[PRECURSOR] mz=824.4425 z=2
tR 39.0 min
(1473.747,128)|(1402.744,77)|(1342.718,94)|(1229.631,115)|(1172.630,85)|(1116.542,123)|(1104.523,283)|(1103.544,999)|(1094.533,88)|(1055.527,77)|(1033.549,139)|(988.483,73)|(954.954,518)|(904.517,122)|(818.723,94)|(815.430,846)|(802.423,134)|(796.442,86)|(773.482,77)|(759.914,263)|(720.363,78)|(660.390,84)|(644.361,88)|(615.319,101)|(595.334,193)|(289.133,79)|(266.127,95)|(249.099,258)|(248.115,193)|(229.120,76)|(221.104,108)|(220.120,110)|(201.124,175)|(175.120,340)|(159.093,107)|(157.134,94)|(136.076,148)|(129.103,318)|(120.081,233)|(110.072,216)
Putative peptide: EVTEREMLQLLMR [fairly high]
PTMs: none
Formula: C69H122N20O22S2
Mass error: +13.4 ppm
Share of listed intensity explained: 42%
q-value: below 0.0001
Organism: Nitratidesulfovibrio vulgaris
Observed mass: 1646.870 Da
Residues whose order the peaks leave open: T3-E4
Explained peaks: 815.430 is prec-H2O++, 175.120 is y1, 759.914 is y12++, 595.334 is y9++, 201.124 is a2, 1033.549 is y8, 1473.747 is b12, 1116.542 is b9, 904.517 is y7, 1229.631 is b10, 615.319 is b5, 1342.718 is b11, 1172.630 is y9-NH3, 660.390 is y5, 289.133 is y2-NH3, 773.482 is y6, 1402.744 is y11-NH3, 229.120 is b2, 988.483 is b8

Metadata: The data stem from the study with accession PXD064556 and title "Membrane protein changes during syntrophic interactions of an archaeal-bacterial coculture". Species listed for the study: Nitratidesulfovibrio vulgaris str. Hildenborough and Methanococcus maripaludis S2. Digestion was done with trypsin. Fragmentation was carried out by HCD, with Orbitrap Exploris 480 as the instrument.